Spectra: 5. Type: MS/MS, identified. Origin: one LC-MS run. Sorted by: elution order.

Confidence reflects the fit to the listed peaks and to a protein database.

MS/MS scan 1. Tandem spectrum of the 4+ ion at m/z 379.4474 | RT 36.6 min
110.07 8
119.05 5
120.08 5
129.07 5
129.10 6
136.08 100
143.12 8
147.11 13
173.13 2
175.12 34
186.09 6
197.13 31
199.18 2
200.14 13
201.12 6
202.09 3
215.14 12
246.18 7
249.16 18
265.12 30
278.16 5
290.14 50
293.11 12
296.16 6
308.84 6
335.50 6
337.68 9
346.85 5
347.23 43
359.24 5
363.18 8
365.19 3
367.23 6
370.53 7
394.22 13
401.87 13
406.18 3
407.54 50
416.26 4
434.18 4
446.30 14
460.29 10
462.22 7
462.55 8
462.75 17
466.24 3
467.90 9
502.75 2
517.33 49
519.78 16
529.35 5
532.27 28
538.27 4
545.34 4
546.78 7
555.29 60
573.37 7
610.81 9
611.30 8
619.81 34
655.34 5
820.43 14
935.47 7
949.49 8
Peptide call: LYEANHLIRDDR, 99%
Formula: C65H103N21O21; Organism: Homo sapiens
Annotated peaks:
- y1, 175.12
- y2, 290.14
- y5^2, 337.68
- y6^2, 394.22
- y7^2, 462.75
- y7^3, 308.84
- y8^2, 519.78
- y8^3, 346.85
- y9^2, 555.29
- y9^3, 370.53
- y10^2, 619.81
- y11^3, 467.90
- y9-NH3^2, 546.78
- y10-H2O^2, 610.81
- y10-NH3^2, 611.30
- a2, 249.16
- int. AN, 186.09
- int. YE-CO, 265.12
- int. YE, 293.11
- imm H, 110.07
- imm Y, 136.08

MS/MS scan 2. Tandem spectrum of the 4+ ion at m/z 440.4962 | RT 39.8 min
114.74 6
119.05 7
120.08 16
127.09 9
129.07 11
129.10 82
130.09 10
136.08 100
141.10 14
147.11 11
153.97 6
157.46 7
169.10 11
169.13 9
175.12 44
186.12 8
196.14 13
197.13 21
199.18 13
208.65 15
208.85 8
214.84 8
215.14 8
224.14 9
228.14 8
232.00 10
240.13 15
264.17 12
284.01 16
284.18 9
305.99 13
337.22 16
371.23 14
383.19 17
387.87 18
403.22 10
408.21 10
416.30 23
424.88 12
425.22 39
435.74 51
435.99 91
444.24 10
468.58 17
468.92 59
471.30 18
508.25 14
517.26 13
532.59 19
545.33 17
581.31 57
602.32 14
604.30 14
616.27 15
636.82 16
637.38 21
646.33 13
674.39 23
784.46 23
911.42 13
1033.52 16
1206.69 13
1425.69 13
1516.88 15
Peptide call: QIILEKEETEELKR as its M+1 isotope, 90%
Formula: C76H132N20O27; Organism: Homo sapiens
Annotated peaks:
- y1, 175.12
- y3, 416.30
- y3^2, 208.65
- y4, 545.33
- y5, 674.39
- y8, 1033.52
- y8^2, 517.26
- y9^2, 581.31
- y9^3, 387.87
- y11^3, 468.58
- y4-H2O^2, 264.17
- y8-H2O^2, 508.25
- y10-H2O^2, 636.82
- b2-H2O, 224.14
- b3-H2O, 337.22
- precursor-H2O^4, 435.74
- precursor-NH3^4, 435.99
- int. LEK, 371.23
- y11^3+i, 468.92

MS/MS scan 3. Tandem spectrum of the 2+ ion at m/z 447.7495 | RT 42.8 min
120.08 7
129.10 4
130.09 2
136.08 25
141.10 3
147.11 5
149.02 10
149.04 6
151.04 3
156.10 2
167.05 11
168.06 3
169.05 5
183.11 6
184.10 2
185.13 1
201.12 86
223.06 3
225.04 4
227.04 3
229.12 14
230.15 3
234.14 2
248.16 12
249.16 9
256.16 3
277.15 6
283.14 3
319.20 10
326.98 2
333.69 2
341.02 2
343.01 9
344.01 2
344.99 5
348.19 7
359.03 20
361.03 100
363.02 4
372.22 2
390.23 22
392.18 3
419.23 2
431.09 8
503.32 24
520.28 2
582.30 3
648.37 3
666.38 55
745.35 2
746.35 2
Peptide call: DLYLAATK, 99%
Formula: C41H67N9O13; Organism: Homo sapiens
Annotated peaks:
- y1, 147.11
- y2, 248.16
- y3, 319.20
- y4, 390.23
- y5, 503.32
- y6, 666.38
- y6^2, 333.69
- b2, 229.12
- b3, 392.18
- y1-H2O, 129.10
- y1-NH3, 130.09
- y2-H2O, 230.15
- y4-H2O, 372.22
- y6-H2O, 648.37
- a2, 201.12
- int. LA, 185.13
- int. LY-CO, 249.16
- int. LAA, 256.16
- int. LY, 277.15
- int. YLA, 348.19
- int. YLAA, 419.23
- imm Y, 136.08

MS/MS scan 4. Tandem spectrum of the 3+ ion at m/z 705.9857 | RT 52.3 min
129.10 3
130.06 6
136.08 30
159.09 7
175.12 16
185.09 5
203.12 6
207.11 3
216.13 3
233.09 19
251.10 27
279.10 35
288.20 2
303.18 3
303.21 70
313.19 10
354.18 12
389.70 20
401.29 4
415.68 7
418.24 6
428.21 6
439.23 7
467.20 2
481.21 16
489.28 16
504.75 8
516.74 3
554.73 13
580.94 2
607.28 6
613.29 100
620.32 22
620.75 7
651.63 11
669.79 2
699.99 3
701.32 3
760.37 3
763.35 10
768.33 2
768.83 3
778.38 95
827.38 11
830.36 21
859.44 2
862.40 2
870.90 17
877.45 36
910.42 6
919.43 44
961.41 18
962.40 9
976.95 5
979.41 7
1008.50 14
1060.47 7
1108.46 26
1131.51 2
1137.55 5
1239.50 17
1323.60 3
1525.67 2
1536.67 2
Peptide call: YDPSKDSWEMVASMADKR, 99%
Formula: C90H138N24O31S2; Organism: Homo sapiens
Annotated peaks:
- y1, 175.12
- y2, 303.21
- y3, 418.24
- y4, 489.28
- y5, 620.32
- y6^2, 354.18
- y7, 778.38
- y7^2, 389.70
- y8, 877.45
- y8^2, 439.23
- y9, 1008.50
- y9^2, 504.75
- y10, 1137.55
- y11, 1323.60
- y13, 1525.67
- y13^2, 763.35
- y14^2, 827.38
- y15^2, 870.90
- y15^3, 580.94
- y16^2, 919.43
- y16^3, 613.29
- y17^2, 976.95
- y17^3, 651.63
- b2, 279.10
- b8, 979.41
- b9, 1108.46
- b9^2, 554.73
- b10, 1239.50
- b11^2, 669.79
- y7-H2O, 760.37
- y8-H2O, 859.44
- y15-NH3^2, 862.40
- y16-H2O^2, 910.42
- b8-H2O, 961.41
- b8-NH3, 962.40
- b8-H2O^2, 481.21
- a2, 251.10
- precursor-H2O^3, 699.99
- int. PS, 185.09
- int. SK, 216.13
- int. PSK, 313.19
- int. DPSK, 428.21
- imm Y, 136.08
- imm W, 159.09

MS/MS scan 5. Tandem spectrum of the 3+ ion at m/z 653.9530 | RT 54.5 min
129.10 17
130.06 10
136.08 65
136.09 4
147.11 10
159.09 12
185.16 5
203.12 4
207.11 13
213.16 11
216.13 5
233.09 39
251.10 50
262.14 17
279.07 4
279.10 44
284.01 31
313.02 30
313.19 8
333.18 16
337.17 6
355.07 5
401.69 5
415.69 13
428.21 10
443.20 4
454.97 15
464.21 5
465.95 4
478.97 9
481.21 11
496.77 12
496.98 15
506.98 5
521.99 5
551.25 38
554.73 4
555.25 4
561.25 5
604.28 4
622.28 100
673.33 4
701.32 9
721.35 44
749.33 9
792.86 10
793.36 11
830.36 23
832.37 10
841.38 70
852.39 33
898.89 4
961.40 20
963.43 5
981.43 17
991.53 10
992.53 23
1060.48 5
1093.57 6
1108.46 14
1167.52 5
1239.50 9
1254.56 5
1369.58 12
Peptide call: YDPSKDSWEMVASMADK, 99%
Formula: C84H126N20O30S2; Organism: Homo sapiens
Annotated peaks:
- y1, 147.11
- y2, 262.14
- y3, 333.18
- y4, 464.21
- y5, 551.25
- y6, 622.28
- y7, 721.35
- y8, 852.39
- y9, 981.43
- y10, 1167.52
- y11, 1254.56
- y12, 1369.58
- y13^2, 749.33
- y14^2, 792.86
- y15^2, 841.38
- y15^3, 561.25
- y16^2, 898.89
- b2, 279.10
- b9, 1108.46
- b9^2, 554.73
- b10, 1239.50
- y1-H2O, 129.10
- y6-H2O, 604.28
- y9-H2O, 963.43
- y15-H2O^2, 832.37
- b8-H2O, 961.40
- b8-H2O^2, 481.21
- a2, 251.10
- int. SK, 216.13
- int. PSK, 313.19
- int. DPSK, 428.21
- int. PSKDSW, 701.32
- imm Y, 136.08
- imm W, 159.09
- y14^2+i, 793.36

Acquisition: Sample from Homo sapiens. Protein cleavage by trypsin. The fragmentation method was HCD.